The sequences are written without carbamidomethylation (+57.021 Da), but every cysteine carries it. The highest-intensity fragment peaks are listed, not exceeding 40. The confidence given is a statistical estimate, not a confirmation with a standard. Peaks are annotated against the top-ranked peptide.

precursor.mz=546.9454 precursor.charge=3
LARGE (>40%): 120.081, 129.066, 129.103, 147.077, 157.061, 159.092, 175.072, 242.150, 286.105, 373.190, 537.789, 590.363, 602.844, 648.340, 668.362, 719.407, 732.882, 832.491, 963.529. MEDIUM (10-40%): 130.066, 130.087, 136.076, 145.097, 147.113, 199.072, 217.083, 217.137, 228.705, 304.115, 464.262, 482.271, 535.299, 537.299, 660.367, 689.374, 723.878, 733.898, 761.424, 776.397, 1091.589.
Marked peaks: y1-H2O at 129.103; y1-NH3 at 130.087; a2 at 147.077; y1 at 147.113; b2-H2O at 157.061; b2 at 175.072; internal SQ[+0.9840]-H2O at 199.072; internal SQ[+0.9840] at 217.083; internal LQ at 242.150; b3-H2O at 286.105; b3 at 304.115; internal MLQ at 373.190; y8++ at 482.271; y9-NH3++ at 537.789; y5 at 590.363; y10++ at 602.844; y11++ at 668.362; y6 at 719.407; y12-H2O++ at 723.878; y12++ at 732.882; y13++ at 776.397; y7 at 832.491; y8 at 963.529; y9 at 1091.589
Proposed peptide: SSQ[+0.9840]MLQMLESSLRK
ID confidence: 0.99
PTMs: deamidation on Q3; Precursor mass error: +1.6 ppm; Backbone bonds with an ion: 10 of 13; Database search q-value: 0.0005; Protein match: Glycine N-acyltransferase-like protein (Gm4952, Q5FW57); Organism: Mus musculus

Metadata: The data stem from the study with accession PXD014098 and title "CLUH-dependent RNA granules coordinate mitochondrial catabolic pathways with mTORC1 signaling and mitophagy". Sample species: Mus musculus. Sample conditions: material: primary hepatocytes; genotype: liver-specific Cluh knockout. The protease here was trypsin. Setup: Q Exactive, HCD.